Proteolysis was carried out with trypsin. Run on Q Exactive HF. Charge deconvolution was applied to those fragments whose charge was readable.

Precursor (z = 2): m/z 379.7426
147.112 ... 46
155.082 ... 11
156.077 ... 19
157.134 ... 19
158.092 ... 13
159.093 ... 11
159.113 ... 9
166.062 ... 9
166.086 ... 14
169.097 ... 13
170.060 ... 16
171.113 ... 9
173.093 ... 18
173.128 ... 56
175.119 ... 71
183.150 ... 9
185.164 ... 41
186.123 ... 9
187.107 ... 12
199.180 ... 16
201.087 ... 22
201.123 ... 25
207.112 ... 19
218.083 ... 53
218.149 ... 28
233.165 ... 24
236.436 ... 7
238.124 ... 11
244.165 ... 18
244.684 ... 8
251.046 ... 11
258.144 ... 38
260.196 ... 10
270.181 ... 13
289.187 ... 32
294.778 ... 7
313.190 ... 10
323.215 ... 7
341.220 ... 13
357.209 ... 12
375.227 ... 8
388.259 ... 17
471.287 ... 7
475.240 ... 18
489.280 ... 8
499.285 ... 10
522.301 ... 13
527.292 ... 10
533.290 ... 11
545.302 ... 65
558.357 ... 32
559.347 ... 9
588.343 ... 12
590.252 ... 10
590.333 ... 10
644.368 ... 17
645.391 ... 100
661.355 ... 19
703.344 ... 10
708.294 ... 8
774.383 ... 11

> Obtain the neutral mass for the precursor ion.
757.471 Da, found by subtracting 1.00728 from the m/z and multiplying the difference by 2.

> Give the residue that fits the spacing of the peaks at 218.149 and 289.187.
The observed gap, 71.038, agrees with the residue mass of alanine (A), 71.037.

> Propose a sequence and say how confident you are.
ISGLVAAK, probability 98%

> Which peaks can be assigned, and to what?
y7 645.391, a2 173.128, y1 147.112, b3 258.144, y3 289.187, y6 558.357, y2 218.149, b2 201.123, y4 388.259, int. GLV 270.181, int. GLVA 341.220

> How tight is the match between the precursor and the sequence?
Since the calculated m/z is 379.7422, the error works out to +1.1 ppm.

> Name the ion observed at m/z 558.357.
m/z 558.357 is y6: the last 6 residues (GLVAAK), charge 1+.